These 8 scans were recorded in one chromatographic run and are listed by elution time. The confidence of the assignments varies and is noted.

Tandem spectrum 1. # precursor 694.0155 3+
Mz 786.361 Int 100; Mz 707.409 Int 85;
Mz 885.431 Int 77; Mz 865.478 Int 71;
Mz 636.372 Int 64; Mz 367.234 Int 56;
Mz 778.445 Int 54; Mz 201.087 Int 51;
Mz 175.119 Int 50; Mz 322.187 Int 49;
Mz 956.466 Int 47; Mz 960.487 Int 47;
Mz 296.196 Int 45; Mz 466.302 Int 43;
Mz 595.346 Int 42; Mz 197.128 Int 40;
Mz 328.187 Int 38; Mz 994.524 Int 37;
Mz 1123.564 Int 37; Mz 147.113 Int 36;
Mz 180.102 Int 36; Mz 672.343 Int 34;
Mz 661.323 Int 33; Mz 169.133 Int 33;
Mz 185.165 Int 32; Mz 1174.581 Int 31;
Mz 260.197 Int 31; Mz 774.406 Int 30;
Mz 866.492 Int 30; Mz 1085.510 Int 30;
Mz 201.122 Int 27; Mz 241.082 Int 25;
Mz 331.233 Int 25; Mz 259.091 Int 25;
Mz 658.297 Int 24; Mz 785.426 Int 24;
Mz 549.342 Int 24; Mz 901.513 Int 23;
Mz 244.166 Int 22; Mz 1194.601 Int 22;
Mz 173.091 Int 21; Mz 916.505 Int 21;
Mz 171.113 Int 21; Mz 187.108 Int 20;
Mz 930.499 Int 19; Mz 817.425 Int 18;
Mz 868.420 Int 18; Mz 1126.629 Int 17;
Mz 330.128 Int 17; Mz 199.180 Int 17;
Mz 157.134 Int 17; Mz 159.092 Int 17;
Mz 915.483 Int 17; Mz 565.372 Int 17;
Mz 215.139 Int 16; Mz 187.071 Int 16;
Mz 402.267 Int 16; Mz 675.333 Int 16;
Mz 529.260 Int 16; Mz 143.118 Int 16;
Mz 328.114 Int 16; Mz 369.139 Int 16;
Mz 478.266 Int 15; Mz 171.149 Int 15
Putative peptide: KAAEEEQVAEESAASFAALK with an M+1 precursor
Est. probability: 0.99
Alternatives: none
Monoisotopic mass: 2078.0168 Da; Source protein: Uncharacterized protein (PANT1444_LOCUS2312, A0A7S0E0D3); Protein positions: 412-431
Matched peaks:
mz,ion
786.361,b7
707.409,y7
885.431,b8
865.478,y9
636.372,y6
778.445,y8
956.466,b9
994.524,y10
1123.564,y11
147.113,y1
260.197,y2
1085.510,b10
331.233,y3
658.297,b6
549.342,y5
1194.601,y12
330.128,int. AEE
402.267,y4
529.260,b5

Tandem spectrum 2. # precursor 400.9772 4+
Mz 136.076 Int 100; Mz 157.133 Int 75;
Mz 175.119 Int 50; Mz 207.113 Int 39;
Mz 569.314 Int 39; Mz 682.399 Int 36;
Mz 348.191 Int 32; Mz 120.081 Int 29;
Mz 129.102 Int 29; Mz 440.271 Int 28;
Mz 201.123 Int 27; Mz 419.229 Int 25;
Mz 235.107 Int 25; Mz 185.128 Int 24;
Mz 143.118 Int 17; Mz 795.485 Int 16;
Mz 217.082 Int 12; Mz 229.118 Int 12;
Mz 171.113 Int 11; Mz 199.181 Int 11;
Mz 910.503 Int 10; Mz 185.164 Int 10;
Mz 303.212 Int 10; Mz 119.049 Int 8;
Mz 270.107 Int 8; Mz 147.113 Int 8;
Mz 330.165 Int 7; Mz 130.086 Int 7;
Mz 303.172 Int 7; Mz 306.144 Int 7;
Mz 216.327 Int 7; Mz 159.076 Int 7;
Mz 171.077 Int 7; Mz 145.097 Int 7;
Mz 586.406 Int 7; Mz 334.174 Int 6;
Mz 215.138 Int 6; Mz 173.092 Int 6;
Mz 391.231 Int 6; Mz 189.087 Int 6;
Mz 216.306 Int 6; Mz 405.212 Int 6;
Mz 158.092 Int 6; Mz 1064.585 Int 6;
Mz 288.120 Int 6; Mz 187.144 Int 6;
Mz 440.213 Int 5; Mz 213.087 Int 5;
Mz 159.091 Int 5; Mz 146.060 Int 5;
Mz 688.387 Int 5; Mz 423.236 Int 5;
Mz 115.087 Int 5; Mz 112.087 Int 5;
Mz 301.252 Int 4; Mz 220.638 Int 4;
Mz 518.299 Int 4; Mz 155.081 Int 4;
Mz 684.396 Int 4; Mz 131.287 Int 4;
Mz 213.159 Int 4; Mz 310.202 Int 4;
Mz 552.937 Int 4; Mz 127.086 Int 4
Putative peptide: AIYAVATDLLEHKR with an M+1 precursor
Est. probability: 0.99
Alternatives: none
Monoisotopic mass: 1598.8780 Da; Source protein: Carboxymuconolactone decarboxylase-like domain-containing protein (PANT1444_LOCUS12360, A0A7S0ERU0); Protein positions: 293-306
Matched peaks:
mz,ion
136.076,immonium Y
157.133,a2
175.119,y1
207.113,int. YA-CO
569.314,y4
682.399,y5
348.191,b3
440.271,y3
201.123,int. DL-CO
419.229,b4
235.107,int. YA
185.128,b2
143.118,int. AV-CO
795.485,y6
217.082,int. TD
229.118,int. DL
171.113,int. AV
910.503,y7
303.212,y2
270.107,int. ATD-H2O
330.165,int. TDL
145.097,int. AT-CO
334.174,int. YAV
173.092,int. AT
391.231,a4
189.087,int. TD-CO
405.212,int. YAVA
158.092,y1-NH3
1064.585,y9-H2O
288.120,int. ATD
112.087,immonium R-NH3
220.638,y3^2
518.299,b5
155.081,int. AT-H2O

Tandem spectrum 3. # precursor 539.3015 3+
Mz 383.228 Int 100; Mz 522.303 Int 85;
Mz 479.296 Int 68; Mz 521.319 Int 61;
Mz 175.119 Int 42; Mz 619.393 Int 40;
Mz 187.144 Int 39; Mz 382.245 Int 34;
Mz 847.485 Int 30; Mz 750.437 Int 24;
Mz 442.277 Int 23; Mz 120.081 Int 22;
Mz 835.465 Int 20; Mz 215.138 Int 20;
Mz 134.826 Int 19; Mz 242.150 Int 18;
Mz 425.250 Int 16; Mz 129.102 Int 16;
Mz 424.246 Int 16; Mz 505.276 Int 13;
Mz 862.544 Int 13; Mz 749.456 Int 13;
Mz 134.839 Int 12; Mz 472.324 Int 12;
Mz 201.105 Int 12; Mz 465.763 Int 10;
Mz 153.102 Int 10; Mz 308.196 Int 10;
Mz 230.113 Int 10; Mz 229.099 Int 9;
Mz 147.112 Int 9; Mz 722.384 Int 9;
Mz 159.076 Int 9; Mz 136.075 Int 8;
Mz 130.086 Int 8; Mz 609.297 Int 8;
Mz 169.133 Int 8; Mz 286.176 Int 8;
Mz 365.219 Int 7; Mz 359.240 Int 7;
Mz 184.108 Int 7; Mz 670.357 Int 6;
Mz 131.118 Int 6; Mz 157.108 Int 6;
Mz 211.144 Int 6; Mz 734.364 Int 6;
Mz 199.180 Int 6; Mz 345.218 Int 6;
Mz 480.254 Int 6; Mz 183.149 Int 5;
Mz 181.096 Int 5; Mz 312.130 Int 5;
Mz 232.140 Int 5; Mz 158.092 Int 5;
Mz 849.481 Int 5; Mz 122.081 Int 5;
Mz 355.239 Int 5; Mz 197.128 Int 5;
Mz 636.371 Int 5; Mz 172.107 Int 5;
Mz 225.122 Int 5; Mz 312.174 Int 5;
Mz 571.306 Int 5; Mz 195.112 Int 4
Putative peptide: TGAIIDIPVGQGM(+15.99)LGR with an M+2 precursor
Est. probability: 0.50
Alternatives: none
Matched peaks:
mz,ion
175.119,y1
230.113,b3
159.076,b2
670.357,y7-CH4SO
157.108,y1-H2O
734.364,y7
232.140,y2
158.092,y1-NH3
571.306,b6

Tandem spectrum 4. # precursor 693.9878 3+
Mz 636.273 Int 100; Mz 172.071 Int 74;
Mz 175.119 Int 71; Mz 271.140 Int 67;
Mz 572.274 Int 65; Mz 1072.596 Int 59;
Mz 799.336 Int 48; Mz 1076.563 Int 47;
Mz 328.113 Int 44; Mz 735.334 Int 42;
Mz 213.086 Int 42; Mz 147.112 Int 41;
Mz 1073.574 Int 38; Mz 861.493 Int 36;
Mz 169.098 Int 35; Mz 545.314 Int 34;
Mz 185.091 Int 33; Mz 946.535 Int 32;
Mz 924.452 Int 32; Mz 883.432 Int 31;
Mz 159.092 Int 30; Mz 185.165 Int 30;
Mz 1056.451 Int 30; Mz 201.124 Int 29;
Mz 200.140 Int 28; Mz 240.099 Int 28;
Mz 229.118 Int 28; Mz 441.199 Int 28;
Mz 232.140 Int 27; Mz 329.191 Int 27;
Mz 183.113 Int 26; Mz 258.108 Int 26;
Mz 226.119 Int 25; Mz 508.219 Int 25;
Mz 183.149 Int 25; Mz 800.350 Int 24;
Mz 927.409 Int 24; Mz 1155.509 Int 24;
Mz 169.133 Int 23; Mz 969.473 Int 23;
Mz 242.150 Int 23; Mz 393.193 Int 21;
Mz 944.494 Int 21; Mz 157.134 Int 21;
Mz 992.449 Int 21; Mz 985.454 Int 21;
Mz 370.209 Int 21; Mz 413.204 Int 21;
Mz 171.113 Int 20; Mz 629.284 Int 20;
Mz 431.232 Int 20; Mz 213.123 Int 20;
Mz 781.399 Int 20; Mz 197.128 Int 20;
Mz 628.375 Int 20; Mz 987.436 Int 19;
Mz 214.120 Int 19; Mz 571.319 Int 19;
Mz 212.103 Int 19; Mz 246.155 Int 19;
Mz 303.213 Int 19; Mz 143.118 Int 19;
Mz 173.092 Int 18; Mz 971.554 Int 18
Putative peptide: GNVVNPDDIVEQYGADAM(+15.99)R with an M+1 precursor
Est. probability: 0.99
Alternatives: none
Monoisotopic mass: 2077.9375 Da; Source protein: leucine--tRNA ligase (PANT1444_LOCUS3887, A0A7S0HCV3); Protein positions: 93-111
Matched peaks:
mz,ion
636.273,y6
172.071,b2
175.119,y1
271.140,b3
799.336,y7
328.113,int. PDD
924.452,b9
1056.451,y9
441.199,int. PDDI
329.191,y3-CH4SO
258.108,int. ADA
508.219,y4
927.409,y8
1155.509,y10
393.193,y3
992.449,y9-CH4SO
370.209,b4

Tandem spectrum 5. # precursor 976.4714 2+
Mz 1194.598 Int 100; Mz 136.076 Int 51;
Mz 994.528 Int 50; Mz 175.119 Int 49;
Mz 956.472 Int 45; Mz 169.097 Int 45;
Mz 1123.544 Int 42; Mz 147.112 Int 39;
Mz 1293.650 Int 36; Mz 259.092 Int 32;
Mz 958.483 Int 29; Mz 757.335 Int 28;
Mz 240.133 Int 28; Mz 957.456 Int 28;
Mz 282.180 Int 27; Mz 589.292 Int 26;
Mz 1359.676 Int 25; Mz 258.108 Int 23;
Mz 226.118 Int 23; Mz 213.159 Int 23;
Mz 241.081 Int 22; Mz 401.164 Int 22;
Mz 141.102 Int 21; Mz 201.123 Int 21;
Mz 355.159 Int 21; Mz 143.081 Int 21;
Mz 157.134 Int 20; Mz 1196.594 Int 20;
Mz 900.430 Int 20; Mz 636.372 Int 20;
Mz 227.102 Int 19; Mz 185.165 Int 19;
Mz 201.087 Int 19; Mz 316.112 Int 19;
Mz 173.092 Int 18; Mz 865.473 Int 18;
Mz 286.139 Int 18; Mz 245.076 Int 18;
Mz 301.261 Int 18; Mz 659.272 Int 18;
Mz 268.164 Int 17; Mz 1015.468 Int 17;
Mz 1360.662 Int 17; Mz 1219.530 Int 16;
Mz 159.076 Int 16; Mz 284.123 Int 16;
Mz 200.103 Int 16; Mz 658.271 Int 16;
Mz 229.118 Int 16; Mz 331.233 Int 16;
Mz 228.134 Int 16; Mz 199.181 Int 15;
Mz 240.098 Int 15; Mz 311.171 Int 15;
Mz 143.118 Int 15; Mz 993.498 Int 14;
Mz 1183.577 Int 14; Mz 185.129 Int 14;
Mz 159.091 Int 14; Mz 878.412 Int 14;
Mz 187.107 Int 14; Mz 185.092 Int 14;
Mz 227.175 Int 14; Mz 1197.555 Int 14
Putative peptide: AAEEEQVAEESAASFAALK with an M+1 precursor
Est. probability: 0.99
Alternatives: none
Monoisotopic mass: 1949.9218 Da; Source protein: Uncharacterized protein (PANT1444_LOCUS2312, A0A7S0E0D3); Protein positions: 413-431
Matched peaks:
mz,ion
1194.598,y12
994.528,y10
1123.544,y11
147.112,y1
1293.650,y13
757.335,b7
589.292,y12-NH3^2
401.164,b4
143.081,b2
636.372,y6
865.473,y9
659.272,b6 13C
658.271,b6
331.233,y3

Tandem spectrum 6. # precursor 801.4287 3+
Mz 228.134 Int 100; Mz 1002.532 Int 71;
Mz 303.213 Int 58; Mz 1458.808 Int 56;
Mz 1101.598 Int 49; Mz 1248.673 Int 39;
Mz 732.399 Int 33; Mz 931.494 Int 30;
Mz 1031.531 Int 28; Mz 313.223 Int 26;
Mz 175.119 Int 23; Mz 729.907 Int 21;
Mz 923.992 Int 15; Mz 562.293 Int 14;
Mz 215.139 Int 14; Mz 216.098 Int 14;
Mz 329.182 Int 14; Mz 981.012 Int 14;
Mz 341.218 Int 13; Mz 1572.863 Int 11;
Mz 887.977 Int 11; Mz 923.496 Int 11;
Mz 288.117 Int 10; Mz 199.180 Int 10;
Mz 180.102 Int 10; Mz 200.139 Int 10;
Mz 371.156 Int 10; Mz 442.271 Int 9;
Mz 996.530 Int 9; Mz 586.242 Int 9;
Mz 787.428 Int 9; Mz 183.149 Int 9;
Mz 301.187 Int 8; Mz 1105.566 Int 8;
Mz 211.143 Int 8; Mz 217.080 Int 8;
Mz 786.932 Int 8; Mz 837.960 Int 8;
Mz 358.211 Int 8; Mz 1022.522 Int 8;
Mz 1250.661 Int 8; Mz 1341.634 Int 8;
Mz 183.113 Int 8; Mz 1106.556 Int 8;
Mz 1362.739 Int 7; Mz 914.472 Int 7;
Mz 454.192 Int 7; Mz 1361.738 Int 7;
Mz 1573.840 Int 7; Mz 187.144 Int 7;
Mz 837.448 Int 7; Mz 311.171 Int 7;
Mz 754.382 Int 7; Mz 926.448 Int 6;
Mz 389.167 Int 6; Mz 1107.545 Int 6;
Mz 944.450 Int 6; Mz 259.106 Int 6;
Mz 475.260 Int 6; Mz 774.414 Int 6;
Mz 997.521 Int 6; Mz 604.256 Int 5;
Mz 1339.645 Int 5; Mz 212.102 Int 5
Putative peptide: SLLQGTDIDPINPVLTDYVATR with an M+1 precursor
Est. probability: 0.65
Alternatives: none
Matched peaks:
mz,ion
1458.808,y13
1248.673,y11
175.119,y1
729.907,y13^2
442.271,b4
787.428,y14^2
1022.522,b10-H2O
183.113,b2-H2O
1573.840,y14
926.448,b9-NH3

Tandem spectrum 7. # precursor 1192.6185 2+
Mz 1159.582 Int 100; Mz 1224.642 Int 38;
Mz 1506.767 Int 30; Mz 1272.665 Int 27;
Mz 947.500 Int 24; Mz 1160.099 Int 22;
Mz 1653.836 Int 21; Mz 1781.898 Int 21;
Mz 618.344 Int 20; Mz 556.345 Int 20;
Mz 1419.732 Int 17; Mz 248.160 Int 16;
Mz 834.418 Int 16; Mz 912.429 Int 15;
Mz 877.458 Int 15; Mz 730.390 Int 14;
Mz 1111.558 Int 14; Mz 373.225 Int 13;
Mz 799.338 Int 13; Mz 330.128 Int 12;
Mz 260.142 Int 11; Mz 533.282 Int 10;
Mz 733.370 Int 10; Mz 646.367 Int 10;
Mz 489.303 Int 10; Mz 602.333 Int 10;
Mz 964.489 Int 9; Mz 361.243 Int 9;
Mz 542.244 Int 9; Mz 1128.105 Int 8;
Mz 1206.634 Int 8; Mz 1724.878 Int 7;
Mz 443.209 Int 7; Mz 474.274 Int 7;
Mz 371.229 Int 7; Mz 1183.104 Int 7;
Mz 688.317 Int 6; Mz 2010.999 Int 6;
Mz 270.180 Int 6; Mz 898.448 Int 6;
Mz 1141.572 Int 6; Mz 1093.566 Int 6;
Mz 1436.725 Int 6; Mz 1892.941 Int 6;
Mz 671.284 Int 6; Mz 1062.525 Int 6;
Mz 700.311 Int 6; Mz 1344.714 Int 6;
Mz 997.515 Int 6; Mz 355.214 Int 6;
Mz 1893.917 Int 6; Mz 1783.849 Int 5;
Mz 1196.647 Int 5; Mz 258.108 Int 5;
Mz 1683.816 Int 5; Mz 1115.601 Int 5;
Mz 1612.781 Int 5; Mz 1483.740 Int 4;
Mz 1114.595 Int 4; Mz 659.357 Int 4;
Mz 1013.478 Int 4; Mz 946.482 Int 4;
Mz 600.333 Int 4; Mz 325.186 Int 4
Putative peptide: MKLTQGAFSFLPDLTDEQITK with an M+1 precursor
Est. probability: 0.99
Alternatives: none
Monoisotopic mass: 2382.2141 Da
Matched peaks:
mz,ion
1159.582,y10
1224.642,b11
1506.767,y13
1272.665,y11
947.500,y8
1653.836,y14
1781.898,y16
618.344,y5
1419.732,y12
248.160,y2
834.418,y7
877.458,b8
730.390,b7
1111.558,b10
373.225,b3
260.142,b2
733.370,y6
489.303,y4
602.333,b5
964.489,b9
361.243,y3
542.244,int. PDLTD
1206.634,b11-H2O
1724.878,y15
474.274,b4
1183.104,parent-H2O^2
2010.999,y18
1141.572,y10-H2O
1436.725,b13
671.284,int. PDLTDE
1062.525,y9
355.214,b3-H2O
1196.647,a11
258.108,int. EQ
659.357,b6
946.482,b9-H2O
600.333,y5-H2O

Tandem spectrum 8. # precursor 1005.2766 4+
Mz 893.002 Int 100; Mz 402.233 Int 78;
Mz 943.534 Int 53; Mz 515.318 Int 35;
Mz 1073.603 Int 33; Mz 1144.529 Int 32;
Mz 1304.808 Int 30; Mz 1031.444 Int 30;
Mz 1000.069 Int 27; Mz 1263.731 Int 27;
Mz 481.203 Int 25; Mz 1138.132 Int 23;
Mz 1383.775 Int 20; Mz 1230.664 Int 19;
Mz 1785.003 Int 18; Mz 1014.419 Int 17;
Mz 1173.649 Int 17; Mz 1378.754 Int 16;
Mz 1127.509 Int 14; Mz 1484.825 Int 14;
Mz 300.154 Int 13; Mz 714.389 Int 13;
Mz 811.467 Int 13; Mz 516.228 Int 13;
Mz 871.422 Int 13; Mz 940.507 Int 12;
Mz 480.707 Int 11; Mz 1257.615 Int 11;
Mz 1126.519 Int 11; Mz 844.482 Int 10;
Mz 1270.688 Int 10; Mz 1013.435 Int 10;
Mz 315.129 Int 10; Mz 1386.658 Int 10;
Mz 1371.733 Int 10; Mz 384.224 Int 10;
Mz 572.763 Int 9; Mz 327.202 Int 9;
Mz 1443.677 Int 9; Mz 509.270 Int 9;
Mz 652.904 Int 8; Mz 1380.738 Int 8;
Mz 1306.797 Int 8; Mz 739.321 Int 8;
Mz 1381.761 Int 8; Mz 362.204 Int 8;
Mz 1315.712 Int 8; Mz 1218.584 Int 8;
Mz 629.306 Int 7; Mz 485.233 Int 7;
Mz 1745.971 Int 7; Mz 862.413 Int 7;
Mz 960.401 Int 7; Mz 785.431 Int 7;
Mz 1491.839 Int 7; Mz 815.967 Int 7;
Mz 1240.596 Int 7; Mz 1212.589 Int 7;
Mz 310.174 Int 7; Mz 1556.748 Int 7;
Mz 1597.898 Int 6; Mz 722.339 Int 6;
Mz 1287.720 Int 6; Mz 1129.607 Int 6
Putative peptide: QVVADNEM(+15.99)GALLEGLDAKFITPGPGGDPIRNPLVLPTGK with an M+2 precursor
Est. probability: 0.90
Alternatives: none
Monoisotopic mass: 4015.1089 Da; Source protein: CobN/magnesium chelatase domain-containing protein (PANT1444_LOCUS16358, A0A7S0F2E2); Protein positions: 269-307
Matched peaks:
mz,ion
893.002,y18^2
402.233,y4
943.534,y19^2
515.318,y5
1073.603,y21^2
1144.529,b11
1304.808,y12
1031.444,b10
1000.069,y20^2
481.203,int. PGPGGD
1785.003,y18
1014.419,b10-NH3
1127.509,b11-NH3
1484.825,y29-NH3^2
300.154,int. LEG
1257.615,b12
1126.519,b11-H2O
844.482,y17^2
1013.435,b10-H2O
1386.658,b13
1371.733,y27-NH3^2
384.224,y4-H2O
327.202,b3
1443.677,b14
652.904,y12^2
739.321,b7-NH3
362.204,int. FIT
960.401,b9
815.967,y16^2
1240.596,b12-NH3
310.174,b3-NH3
1556.748,b15

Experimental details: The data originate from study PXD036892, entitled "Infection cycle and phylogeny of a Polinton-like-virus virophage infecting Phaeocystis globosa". Experimental condition: method: Q Exactive HF. The digesting enzyme was trypsin. Fragmentation used: HCD.